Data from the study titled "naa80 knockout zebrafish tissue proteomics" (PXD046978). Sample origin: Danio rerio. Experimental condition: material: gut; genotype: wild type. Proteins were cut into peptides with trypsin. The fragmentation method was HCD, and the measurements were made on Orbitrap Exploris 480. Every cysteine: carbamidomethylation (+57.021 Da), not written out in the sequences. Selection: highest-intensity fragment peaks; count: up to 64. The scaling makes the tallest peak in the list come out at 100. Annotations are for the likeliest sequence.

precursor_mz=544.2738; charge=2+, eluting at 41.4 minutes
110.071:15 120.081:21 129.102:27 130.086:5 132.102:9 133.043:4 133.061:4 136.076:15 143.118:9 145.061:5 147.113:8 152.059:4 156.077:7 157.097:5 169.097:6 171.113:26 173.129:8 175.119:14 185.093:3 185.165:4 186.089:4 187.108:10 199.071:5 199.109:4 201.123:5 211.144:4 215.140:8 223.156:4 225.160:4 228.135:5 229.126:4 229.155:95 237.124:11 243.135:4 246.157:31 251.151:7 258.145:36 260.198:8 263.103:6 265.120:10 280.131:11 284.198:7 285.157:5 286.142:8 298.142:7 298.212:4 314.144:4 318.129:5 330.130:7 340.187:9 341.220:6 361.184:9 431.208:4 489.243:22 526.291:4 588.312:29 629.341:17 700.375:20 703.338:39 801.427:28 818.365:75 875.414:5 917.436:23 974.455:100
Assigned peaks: 175.119 = y1, 246.157 = y2, 361.184 = y3, 489.243 = y4, 588.312 = y5, 703.338 = y6, 818.365 = y7, 917.436 = y8, 974.455 = y9, 171.113 = b2, 143.118 = a2, 129.102 = int(GV-CO), 157.097 = int(GV), 228.135 = int(VQ), 330.130 = int(VDD)
Proposed peptide: IGVDDVQDAR
Reliability: 99%
Chemical formula: C44H74N14O18 | Calculated monoisotopic mass: 1086.5306 Da | Intensity explained: 46% | Species: Danio rerio | Stretches of unproven order: none